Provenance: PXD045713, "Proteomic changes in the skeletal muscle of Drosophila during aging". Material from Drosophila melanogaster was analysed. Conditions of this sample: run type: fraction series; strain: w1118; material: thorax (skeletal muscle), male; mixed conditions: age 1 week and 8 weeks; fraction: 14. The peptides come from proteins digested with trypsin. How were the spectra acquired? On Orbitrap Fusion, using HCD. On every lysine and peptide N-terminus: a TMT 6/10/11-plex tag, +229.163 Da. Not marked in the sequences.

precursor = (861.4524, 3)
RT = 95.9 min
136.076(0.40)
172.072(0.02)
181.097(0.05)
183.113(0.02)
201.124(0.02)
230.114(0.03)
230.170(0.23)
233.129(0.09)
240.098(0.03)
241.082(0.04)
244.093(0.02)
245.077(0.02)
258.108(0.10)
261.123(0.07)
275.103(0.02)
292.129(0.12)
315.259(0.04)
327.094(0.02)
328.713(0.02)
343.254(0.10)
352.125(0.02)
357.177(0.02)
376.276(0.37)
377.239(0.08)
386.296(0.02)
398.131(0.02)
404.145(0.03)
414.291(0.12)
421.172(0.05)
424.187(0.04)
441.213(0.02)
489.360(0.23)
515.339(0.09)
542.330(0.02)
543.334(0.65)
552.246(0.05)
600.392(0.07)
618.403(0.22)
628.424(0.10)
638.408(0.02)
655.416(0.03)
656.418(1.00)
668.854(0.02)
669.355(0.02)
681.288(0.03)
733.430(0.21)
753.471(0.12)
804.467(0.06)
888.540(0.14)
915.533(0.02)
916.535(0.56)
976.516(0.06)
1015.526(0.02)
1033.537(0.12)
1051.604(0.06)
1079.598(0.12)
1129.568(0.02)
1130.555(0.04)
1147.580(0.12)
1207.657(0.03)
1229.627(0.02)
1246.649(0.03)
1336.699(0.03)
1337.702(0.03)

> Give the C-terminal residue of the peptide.
It is lysine (K).

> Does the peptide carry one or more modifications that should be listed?
Negative.

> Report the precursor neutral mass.
The m/z less the proton mass (1.00728), all multiplied by 3, is 2581.335 Da.

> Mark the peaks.
* 136.076 = imm(Y)
* 172.072 = int. NG
* 230.114 = int. QE-CO
* 230.170 = cleaved tag
* 233.129 = int. PY-CO
* 240.098 = int. QE-H2O
* 244.093 = int. DGA
* 245.077 = int. DE
* 258.108 = int. QE
* 261.123 = int. PY
* 292.129 = int. YQ
* 315.259 = a1
* 343.254 = b1
* 357.177 = int. QEV
* 376.276 = y1
* 386.296 = a2
* 414.291 = b2
* 421.172 = int. YQE
* 424.187 = int. PYY
* 489.360 = y2
* 515.339 = a3
* 543.334 = b3
* 552.246 = int. PYYQ
* 600.392 = y3-H2O
* 618.403 = y3
* 628.424 = a4
* 638.408 = b4-H2O
* 656.418 = b4
* 681.288 = int. PYYQE
* 733.430 = y4
* 753.471 = b5
* 804.467 = y5
* 888.540 = a6
* 916.535 = b6
* 976.516 = y7
* 1015.526 = y8-H2O
* 1033.537 = y8
* 1051.604 = a7
* 1079.598 = b7
* 1129.568 = y9-H2O
* 1130.555 = y9-NH3
* 1147.580 = y9
* 1207.657 = b8
* 1229.627 = y10-NH3
* 1246.649 = y10
* 1336.699 = b9
* 1337.702 = b9 13C

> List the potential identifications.
LAELPYYQEVNGDGADELK (0.99)

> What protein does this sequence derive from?
MIP15314p (CG16936-RA, D2NUG2), residues 209 to 227; the same sequence is also encoded elsewhere (other genes: 1).

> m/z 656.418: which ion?
m/z 656.418 = b4; the first 4 residues (LAEL), charge 1+.

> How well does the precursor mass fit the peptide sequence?
Error +1.4 ppm vs. calculated m/z 861.4512.

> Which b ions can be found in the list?
b1, b2, b3, b4, b5, b6, b7, b8 and b9.